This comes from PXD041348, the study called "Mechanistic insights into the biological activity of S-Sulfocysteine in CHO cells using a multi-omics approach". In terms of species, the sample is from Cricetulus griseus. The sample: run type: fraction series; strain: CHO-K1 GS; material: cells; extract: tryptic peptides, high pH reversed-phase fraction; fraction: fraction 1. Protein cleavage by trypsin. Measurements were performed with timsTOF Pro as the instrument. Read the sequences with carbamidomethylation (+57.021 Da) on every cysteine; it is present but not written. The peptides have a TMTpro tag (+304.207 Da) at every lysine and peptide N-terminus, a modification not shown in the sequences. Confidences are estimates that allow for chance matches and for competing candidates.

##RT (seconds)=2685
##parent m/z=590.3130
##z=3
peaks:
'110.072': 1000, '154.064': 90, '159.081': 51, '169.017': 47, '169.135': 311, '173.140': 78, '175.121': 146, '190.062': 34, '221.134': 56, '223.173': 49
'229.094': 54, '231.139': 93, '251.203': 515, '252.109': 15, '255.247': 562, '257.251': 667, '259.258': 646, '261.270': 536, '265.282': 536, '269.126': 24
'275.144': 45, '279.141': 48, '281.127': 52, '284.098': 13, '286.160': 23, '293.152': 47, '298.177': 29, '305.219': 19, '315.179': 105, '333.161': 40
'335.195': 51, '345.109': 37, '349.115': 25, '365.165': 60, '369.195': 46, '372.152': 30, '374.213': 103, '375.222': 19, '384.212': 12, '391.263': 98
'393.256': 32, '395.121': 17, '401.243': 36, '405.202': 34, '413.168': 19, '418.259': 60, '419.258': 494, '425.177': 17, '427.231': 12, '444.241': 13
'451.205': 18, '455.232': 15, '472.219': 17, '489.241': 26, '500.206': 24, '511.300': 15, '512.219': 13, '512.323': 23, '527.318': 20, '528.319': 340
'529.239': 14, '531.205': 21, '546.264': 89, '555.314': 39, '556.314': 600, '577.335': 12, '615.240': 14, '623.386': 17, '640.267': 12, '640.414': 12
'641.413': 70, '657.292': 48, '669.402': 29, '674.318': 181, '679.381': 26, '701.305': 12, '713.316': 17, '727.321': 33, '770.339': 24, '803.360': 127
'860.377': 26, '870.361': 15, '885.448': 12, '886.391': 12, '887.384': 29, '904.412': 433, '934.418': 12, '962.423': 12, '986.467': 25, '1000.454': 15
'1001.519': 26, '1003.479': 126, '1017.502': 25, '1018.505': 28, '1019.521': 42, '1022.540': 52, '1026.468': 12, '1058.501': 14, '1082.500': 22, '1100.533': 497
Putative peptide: NHIPVTEQGDAQR (confidence 99%)
Modifications: only the fixed ones | Calculated mass: 1767.9188 Da | Matched intensity: 44% | Backbone bonds with an ion: 11 of 12 | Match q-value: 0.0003 | Protein match: Gem-associated protein 6 (Gemin6, A0A9J7GCC8) | Neutral mass: 1767.917 Da | Residues whose order the peaks leave open: A11-Q12
Fragment annotation: H immonium at 110.072; y1+ at 175.121; PVT internal at 298.177; QGDA internal at 372.152; y3+ at 374.213; b4-NH3++ at 375.222; a1+ at 391.263; b1+ at 419.258; y4-NH3+ at 472.219; y4+ at 489.241; a2+ at 528.319; y5-NH3+ at 529.239; y5+ at 546.264; b2+ at 556.314; a3+ at 641.413; y6-NH3+ at 657.292; b3+ at 669.402; y6+ at 674.318; y7+ at 803.360; y8-H2O+ at 886.391; y8-NH3+ at 887.384; y8+ at 904.412; y9-NH3+ at 986.467; y9+ at 1003.479; y10+ at 1100.533